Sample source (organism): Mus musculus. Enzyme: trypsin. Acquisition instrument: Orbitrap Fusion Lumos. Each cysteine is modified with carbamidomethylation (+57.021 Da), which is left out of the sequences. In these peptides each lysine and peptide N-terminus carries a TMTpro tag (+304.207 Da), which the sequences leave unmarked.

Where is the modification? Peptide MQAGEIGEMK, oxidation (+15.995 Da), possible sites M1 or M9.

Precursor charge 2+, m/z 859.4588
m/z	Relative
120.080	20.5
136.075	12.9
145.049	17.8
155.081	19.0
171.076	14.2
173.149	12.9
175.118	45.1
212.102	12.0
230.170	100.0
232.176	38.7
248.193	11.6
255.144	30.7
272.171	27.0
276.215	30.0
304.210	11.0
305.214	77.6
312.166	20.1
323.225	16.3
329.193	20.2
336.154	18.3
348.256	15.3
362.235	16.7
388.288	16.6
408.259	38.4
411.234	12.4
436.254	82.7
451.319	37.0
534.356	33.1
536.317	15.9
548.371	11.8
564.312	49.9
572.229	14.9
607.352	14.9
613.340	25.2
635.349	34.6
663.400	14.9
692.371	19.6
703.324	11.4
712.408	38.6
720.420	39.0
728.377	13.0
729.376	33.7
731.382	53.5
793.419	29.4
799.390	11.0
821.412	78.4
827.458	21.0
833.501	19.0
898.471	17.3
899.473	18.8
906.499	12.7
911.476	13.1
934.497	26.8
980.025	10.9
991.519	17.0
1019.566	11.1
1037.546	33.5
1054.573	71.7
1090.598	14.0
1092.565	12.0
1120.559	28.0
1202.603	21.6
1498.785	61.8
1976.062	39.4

What is seen for b1 at 436.254, b2 at 564.312 and b5 at 821.412 fits M9 and does not fit M1. The modified residue is M9: MQAGEIGEM(ox)K.

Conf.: 0.99
Labelled peaks: {"436.25": "b1", "821.41": "b5", "305.21": "whole tag", "564.31": "b2", "720.42": "y4-CH4SO", "408.26": "a1", "451.32": "y1", "635.35": "b3", "534.36": "y2-CH4SO", "793.42": "a5", "1120.56": "b8", "934.50": "b6", "827.46": "prec-CH4SO^2", "692.37": "b4", "833.50": "y5-CH4SO", "991.52": "b7", "536.32": "a2", "607.35": "a3", "663.40": "y3-CH4SO", "1090.60": "y8-CH4SO", "906.50": "a6", "1092.57": "a8", "1019.57": "y7-CH4SO"}